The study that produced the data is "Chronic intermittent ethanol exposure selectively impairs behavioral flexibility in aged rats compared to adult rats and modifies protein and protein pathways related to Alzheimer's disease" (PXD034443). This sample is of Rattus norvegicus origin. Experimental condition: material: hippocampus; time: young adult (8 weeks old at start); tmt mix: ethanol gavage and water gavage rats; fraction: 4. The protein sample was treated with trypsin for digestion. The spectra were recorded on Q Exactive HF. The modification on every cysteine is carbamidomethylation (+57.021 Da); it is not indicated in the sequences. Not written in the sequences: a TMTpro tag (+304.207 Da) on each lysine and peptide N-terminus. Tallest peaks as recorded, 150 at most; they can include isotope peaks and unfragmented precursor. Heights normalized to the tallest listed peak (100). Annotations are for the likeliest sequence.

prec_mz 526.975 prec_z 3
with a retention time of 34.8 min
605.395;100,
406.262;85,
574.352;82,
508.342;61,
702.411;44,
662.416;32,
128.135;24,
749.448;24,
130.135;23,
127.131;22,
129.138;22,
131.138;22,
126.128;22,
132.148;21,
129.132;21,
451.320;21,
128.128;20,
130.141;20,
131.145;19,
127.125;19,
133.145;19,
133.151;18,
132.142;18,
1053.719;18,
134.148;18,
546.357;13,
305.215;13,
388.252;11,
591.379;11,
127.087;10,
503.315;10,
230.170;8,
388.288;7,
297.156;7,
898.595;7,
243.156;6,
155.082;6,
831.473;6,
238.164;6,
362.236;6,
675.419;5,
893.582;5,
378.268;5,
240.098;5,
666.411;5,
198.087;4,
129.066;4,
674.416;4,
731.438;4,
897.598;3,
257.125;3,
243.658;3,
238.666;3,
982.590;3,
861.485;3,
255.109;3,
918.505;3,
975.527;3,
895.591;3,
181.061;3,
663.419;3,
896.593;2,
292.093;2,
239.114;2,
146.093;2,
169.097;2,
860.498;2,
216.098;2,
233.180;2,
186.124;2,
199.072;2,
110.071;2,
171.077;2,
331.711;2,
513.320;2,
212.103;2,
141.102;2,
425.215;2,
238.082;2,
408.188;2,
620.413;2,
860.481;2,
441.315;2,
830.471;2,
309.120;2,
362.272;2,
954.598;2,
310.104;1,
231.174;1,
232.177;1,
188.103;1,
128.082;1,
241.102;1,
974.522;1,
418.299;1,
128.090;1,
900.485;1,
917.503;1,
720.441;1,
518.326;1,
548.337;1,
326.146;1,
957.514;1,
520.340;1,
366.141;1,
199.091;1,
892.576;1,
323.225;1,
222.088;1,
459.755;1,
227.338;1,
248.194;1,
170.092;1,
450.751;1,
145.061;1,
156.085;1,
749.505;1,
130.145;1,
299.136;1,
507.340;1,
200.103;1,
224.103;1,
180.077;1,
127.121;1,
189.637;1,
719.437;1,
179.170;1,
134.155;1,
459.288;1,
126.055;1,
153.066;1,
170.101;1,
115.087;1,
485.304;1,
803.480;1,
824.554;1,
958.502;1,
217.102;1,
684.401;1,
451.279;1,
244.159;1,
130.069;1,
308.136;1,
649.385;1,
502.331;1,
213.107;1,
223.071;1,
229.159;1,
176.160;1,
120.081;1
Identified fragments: 451.320 y1 +K | 508.342 y2 +G | 605.395 y3 +P | 662.416 y4 +G | 331.711 y4++ | 749.448 y5 +S | 406.262 b1 +T | 503.315 b2 +P | 574.352 b3 +A | 702.411 b4 +Q | 830.471 b5 +Q | 917.503 b6 +S | 974.522 b7 +G | 731.438 y5-H2O | 860.481 y6-NH3 | 485.304 b2-H2O | 684.401 b4-H2O | 378.268 a1 | 546.357 a3 | 674.416 a4 | 127.087 internal GP-CO | 141.102 internal PA-CO | 145.061 internal SG | 155.082 internal GP | 169.097 internal PA | 188.103 internal QS-CO | 198.087 internal QS-H2O | 200.103 internal AQ | 212.103 internal GPG | 216.098 internal QS | 257.125 internal QQ | 297.156 internal PAQ | 299.136 internal SGPG | 425.215 internal PAQQ | 305.215 cleaved tag | 126.128 tag reporter | 127.121 tag reporter | 127.125 tag reporter | 127.131 tag reporter | 128.128 tag reporter | 128.135 tag reporter | 129.132 tag reporter | 129.138 tag reporter | 130.135 tag reporter | 130.141 tag reporter | 130.145 tag reporter | 131.138 tag reporter | 131.145 tag reporter | 132.142 tag reporter | 132.148 tag reporter | 133.145 tag reporter | 133.151 tag reporter | 134.148 tag reporter | 134.155 tag reporter | 156.085 internal GP 13C | 170.101 internal PA 13C | 199.091 internal QS-H2O 13C | 213.107 internal GPG 13C | 217.102 internal QS 13C | 663.419 y4 13C
Proposed peptide: TPAQQSGPGK
Confidence: 0.99
Molecular formula: C56[13C]14H117N15[15N]4O21
Calculated monoisotopic mass: 1577.9023 Da
Matched intensity: 81%
Cleavages seen: 9 of 9
Observed mass: 1577.903 Da